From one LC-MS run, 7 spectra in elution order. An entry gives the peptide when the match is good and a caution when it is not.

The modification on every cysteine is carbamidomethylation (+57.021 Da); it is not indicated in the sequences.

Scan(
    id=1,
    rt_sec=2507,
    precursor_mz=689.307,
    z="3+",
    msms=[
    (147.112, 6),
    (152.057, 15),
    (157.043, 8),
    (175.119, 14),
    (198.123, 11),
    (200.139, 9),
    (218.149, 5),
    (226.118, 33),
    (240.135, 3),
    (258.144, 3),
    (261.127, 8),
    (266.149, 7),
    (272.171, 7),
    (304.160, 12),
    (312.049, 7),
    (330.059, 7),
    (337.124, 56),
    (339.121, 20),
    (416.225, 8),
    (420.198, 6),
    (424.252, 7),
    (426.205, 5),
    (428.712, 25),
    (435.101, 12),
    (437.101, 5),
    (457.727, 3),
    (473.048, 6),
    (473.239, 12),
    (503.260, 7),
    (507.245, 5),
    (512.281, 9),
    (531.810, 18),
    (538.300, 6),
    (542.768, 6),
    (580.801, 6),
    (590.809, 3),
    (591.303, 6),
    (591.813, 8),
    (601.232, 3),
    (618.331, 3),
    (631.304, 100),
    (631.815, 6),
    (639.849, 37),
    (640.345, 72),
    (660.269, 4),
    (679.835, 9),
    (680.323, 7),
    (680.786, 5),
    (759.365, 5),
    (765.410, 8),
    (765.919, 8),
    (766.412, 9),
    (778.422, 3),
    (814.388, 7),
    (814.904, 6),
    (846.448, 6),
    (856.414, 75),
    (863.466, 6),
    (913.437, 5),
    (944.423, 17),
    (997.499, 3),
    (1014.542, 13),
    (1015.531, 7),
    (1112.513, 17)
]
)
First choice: AKTQT[Phospho]PPAS[Phospho]PAPQPTEER
Conf.: favoured, 80%
Close rivals: AKT[Phospho]QTPPAS[Phospho]PAPQPTEER - outside chance, 5%
Interpreted peaks, taking the likeliest candidate:
m/z 631.304: y(5)+
m/z 856.414: y(7)+
m/z 428.712: y(7)++
m/z 1112.513: b(11)-H3PO4+
m/z 944.423: b(9)-H3PO4+
m/z 175.119: y(1)+
m/z 304.160: y(2)+
m/z 200.139: b(2)+
m/z 679.835: y(13)-H3PO4++
m/z 512.281: b(5)-H3PO4+
m/z 266.149: int(PPA)
m/z 420.198: y(7)-NH3++
m/z 759.365: y(6)+

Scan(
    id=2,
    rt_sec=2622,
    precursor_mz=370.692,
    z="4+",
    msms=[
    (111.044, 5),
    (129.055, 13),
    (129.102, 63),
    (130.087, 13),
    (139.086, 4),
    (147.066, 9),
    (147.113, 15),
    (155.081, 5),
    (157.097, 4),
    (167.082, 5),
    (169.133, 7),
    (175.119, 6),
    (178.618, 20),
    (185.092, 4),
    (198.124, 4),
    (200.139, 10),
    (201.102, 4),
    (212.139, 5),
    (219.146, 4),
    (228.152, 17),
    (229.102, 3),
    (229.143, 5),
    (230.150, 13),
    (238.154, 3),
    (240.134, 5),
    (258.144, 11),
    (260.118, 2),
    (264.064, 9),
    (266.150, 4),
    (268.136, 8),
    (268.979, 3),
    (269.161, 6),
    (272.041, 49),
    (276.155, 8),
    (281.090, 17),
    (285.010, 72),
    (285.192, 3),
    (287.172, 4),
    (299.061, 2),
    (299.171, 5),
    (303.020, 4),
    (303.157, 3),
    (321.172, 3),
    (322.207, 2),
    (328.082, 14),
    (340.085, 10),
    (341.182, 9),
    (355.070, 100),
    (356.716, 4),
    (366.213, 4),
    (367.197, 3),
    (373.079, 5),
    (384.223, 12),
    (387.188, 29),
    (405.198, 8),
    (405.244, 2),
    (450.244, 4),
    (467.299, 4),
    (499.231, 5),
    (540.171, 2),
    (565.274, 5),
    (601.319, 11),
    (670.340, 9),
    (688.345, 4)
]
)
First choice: AKSPVTKS[Phospho]PVEEK
Conf.: uncertain, 55%
Close rivals: AKSPVT[Phospho]KSPVEEK - uncertain, 40%
Interpreted peaks, taking the likeliest candidate:
m/z 129.102: y(1)-H2O+
m/z 387.188: y(3)-H2O+
m/z 147.113: y(1)+
m/z 130.087: y(1)-NH3+
m/z 384.223: b(4)+
m/z 601.319: y(5)+
m/z 258.144: y(2)-H2O+
m/z 200.139: b(2)+
m/z 670.340: y(6)-H3PO4+
m/z 276.155: y(2)+
m/z 405.198: y(3)+
m/z 269.161: b(3)-H2O+
m/z 499.231: y(8)++
m/z 287.172: b(3)+
m/z 366.213: b(4)-H2O+
m/z 450.244: y(8)-H3PO4++
m/z 367.197: b(4)-NH3+

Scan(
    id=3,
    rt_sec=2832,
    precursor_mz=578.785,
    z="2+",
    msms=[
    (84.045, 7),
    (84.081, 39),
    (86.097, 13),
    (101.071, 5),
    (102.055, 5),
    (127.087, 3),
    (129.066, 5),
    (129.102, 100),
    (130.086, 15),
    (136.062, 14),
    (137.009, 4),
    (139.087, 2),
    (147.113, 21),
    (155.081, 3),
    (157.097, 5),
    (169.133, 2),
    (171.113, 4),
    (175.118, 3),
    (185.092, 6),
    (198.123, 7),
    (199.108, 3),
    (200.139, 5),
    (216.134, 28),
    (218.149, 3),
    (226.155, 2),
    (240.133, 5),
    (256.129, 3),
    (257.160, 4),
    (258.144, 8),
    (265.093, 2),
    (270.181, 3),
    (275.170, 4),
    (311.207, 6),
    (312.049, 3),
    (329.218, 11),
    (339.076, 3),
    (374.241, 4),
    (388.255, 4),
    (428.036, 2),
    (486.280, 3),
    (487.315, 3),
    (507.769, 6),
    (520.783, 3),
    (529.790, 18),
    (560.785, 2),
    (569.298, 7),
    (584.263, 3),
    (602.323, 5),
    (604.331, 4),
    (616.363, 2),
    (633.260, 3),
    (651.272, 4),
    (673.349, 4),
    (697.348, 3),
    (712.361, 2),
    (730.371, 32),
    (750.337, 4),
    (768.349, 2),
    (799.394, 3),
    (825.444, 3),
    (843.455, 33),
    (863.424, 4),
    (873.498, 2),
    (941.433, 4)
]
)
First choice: SKIGS[Phospho]TENLK
Conf.: probable, 95%
Close rivals: none found
Formula: C45H82N13O20P; Monoisotopic mass: 1155.5537 Da; Share of listed intensity explained: 68%; Bonds covered: 5 of 9; Order not shown by the fragments: S1-K2, G4-S5, T6-E7, N8-L9
Interpreted peaks:
m/z 129.102: y(1)-H2O+
m/z 84.081: immonium K-NH3
m/z 843.455: y(8)-H3PO4+
m/z 730.371: y(7)-H3PO4+
m/z 216.134: b(2)+
m/z 147.113: y(1)+
m/z 529.790: p-H3PO4++
m/z 130.086: y(1)-NH3+
m/z 86.097: immonium L/I
m/z 329.218: b(3)+
m/z 84.045: immonium E-H2O
m/z 198.123: b(2)-H2O+
m/z 311.207: b(3)-H2O+
m/z 102.055: immonium E
m/z 941.433: y(8)+
m/z 604.331: y(5)+
m/z 374.241: y(3)+
m/z 673.349: y(6)-H3PO4+
m/z 199.108: b(2)-NH3+
m/z 799.394: b(8)-H3PO4+
m/z 486.280: y(9)-H3PO4++

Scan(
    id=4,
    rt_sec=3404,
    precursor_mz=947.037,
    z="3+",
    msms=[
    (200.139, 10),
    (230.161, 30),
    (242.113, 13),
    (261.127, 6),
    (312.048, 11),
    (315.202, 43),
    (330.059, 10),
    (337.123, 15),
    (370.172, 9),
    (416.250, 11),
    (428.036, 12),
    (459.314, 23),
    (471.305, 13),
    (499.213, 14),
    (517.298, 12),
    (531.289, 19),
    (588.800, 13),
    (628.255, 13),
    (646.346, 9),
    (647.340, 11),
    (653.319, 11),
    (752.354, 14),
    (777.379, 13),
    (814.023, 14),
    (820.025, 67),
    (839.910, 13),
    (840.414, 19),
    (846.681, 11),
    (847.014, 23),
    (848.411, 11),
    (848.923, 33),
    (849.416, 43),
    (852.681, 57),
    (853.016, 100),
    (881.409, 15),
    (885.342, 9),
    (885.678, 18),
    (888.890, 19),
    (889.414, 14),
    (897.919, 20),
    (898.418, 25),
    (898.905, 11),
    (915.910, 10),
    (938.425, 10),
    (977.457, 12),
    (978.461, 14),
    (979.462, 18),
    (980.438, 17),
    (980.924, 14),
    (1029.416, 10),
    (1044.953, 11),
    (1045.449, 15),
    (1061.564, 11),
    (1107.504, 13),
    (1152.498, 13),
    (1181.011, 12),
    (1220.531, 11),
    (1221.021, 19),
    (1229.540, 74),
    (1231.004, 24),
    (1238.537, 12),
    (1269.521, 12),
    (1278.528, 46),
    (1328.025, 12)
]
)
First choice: GQPGSQEES[Phospho]EES[Phospho]EEDATSEVDKRR
Conf.: probable, 85%
Close rivals: none found
Formula: C104H169N33O56P2; Monoisotopic mass: 2838.0866 Da; Share of listed intensity explained: 18%; Bonds covered: 5 of 23; Order not shown by the fragments: G1-Q2, P3-E13, A16-D21, K22-R24
Interpreted peaks:
m/z 1278.528: y(22)-H3PO4++
m/z 230.161: y(3)++
m/z 459.314: y(3)+
m/z 531.289: y(9)++
m/z 885.678: y(22)+++ isotope
m/z 881.409: y(15)-H3PO4++
m/z 752.354: y(13)-H3PO4++
m/z 588.800: y(10)++
m/z 653.319: y(11)++
m/z 1061.564: y(9)+
m/z 1029.416: y(17)-H3PO4++
m/z 885.342: y(22)+++

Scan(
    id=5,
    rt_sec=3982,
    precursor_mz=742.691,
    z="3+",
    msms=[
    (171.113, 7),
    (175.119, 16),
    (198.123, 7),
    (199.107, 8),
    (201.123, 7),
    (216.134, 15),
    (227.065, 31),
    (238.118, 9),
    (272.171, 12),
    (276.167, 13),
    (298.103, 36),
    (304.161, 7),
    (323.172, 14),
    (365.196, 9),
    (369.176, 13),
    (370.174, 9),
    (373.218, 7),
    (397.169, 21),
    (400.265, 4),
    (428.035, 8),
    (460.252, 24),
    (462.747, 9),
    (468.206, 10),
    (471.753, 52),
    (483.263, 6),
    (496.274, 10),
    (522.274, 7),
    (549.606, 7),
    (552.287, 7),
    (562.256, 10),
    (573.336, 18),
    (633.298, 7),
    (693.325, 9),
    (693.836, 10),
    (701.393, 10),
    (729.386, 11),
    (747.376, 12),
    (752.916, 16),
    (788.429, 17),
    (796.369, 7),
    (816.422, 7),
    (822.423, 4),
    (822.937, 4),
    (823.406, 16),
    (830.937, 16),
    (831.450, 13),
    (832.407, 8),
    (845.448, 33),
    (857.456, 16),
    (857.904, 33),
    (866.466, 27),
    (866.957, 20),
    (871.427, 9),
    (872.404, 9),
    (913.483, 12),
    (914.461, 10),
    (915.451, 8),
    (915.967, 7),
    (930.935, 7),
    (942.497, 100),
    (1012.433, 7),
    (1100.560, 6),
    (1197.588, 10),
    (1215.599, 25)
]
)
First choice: SKS[Phospho]PASTSSVNGTPGSQLSTPR
Conf.: uncertain, 50%
Close rivals: SKSPAS[Phospho]TSSVNGTPGSQLSTPR - outside chance, 10%; SKSPASTS[Phospho]SVNGTPGSQLSTPR - outside chance, 10%; SKSPASTSS[Phospho]VNGTPGSQLSTPR - outside chance, 5%
Interpreted peaks, taking the likeliest candidate:
m/z 942.497: y(9)+
m/z 471.753: y(9)++
m/z 845.448: y(8)+
m/z 460.252: y(4)+
m/z 573.336: y(5)+
m/z 788.429: y(7)+
m/z 175.119: y(1)+
m/z 216.134: b(2)+
m/z 272.171: y(2)+
m/z 701.393: y(6)+
m/z 914.461: b(10)-H3PO4+
m/z 1197.588: y(12)-NH3+
m/z 370.174: int(NGTP)
m/z 462.747: y(9)-H2O++
m/z 199.107: b(2)-NH3+
m/z 198.123: b(2)-H2O+
m/z 373.218: y(3)+
m/z 1012.433: b(10)+
m/z 522.274: y(10)++
m/z 1100.560: y(11)+

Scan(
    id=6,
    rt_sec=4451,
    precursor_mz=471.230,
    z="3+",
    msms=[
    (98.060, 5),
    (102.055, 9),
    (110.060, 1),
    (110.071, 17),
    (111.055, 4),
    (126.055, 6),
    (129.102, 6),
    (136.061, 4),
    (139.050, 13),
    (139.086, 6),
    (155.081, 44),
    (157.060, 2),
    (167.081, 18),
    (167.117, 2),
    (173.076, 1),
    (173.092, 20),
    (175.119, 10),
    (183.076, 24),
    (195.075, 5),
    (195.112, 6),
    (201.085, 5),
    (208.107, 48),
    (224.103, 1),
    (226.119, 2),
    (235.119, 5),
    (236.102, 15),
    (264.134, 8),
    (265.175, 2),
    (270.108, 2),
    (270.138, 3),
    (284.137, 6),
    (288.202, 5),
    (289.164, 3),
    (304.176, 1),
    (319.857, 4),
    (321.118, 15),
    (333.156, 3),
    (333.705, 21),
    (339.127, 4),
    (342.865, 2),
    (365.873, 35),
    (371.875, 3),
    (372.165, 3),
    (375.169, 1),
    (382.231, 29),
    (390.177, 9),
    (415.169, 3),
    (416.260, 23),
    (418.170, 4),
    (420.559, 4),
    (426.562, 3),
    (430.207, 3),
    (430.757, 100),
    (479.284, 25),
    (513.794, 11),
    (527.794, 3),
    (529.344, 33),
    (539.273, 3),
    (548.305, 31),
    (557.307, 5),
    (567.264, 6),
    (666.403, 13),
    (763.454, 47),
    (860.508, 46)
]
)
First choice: EASS[Phospho]PPPHIQLR
Conf.: probable, 95%
Close rivals: none found
Formula: C58H95N18O21P; Monoisotopic mass: 1410.6657 Da; Share of listed intensity explained: 57%; Bonds covered: 9 of 11; Order not shown by the fragments: E1-A2, S3-S4
Interpreted peaks:
m/z 430.757: y(7)++
m/z 763.454: y(6)+
m/z 860.508: y(7)+
m/z 529.344: y(4)+
m/z 382.231: y(6)++
m/z 479.284: y(8)++
m/z 183.076: b(2)-H2O+
m/z 416.260: y(3)+
m/z 333.705: y(5)++
m/z 173.092: a(2)+
m/z 110.071: immonium H
m/z 666.403: y(5)+
m/z 513.794: y(9)-H3PO4++
m/z 175.119: y(1)+
m/z 102.055: a(1)+
m/z 195.112: int(PP)
m/z 201.085: b(2)+
m/z 235.119: int(PH)
m/z 557.307: y(10)-H3PO4++
m/z 288.202: y(2)+
m/z 167.117: int(PP-CO)
m/z 265.175: y(4)++
m/z 270.108: b(3)-H2O+

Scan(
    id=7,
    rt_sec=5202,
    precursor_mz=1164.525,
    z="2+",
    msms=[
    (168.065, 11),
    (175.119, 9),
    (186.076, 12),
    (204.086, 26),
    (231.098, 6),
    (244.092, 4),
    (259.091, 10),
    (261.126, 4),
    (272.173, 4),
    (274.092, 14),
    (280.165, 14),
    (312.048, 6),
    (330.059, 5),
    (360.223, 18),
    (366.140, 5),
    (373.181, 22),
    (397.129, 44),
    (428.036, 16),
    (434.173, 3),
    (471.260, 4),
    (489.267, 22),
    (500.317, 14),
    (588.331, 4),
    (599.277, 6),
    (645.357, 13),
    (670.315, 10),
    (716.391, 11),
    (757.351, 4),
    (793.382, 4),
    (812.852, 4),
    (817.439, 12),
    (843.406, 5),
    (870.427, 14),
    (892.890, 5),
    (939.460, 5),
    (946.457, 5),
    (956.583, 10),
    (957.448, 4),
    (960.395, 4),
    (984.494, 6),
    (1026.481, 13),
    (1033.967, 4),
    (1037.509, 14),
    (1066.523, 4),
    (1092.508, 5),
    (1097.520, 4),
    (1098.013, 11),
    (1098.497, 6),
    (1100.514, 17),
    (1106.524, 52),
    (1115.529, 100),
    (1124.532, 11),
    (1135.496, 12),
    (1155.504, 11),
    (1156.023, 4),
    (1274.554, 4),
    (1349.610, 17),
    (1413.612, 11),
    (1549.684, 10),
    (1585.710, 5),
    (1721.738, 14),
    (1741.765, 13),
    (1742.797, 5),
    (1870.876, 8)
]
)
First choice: SERPEASLSS[Phospho]EEETAGVENVK
Conf.: favoured, 80%
Close rivals: SERPEASLS[Phospho]SEEETAGVENVK - outside chance, 10%
Interpreted peaks, taking the likeliest candidate:
m/z 1115.529: p-H3PO4++
m/z 489.267: y(4)+
m/z 373.181: b(3)+
m/z 360.223: y(3)+
m/z 870.427: b(8)+
m/z 645.357: y(6)+
m/z 1026.481: b(10)-H3PO4+
m/z 1741.765: b(17)-H3PO4+
m/z 817.439: y(8)+
m/z 1155.504: p-H2O++
m/z 716.391: y(7)+
m/z 1413.612: b(13)-H3PO4+
m/z 259.091: int(EE)
m/z 670.315: b(6)+
m/z 599.277: b(5)+
m/z 231.098: int(ET)
m/z 1585.710: b(15)-H3PO4+
m/z 939.460: b(9)-H2O+
m/z 957.448: b(9)+
m/z 757.351: b(7)+
m/z 244.092: int(EN)
m/z 588.331: y(5)+
m/z 471.260: y(4)-H2O+

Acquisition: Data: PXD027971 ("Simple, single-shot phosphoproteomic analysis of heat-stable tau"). Organisms in this study: Macaca mulatta and Rattus norvegicus. Experimental condition: material: dorsolateral prefrontal cortex; time: 28.6 years of age; age group: aged; extract: heat-stable fraction, TiO2 phosphopeptide enrichment. The protease used was trypsin. Acquisition was done on Q Exactive.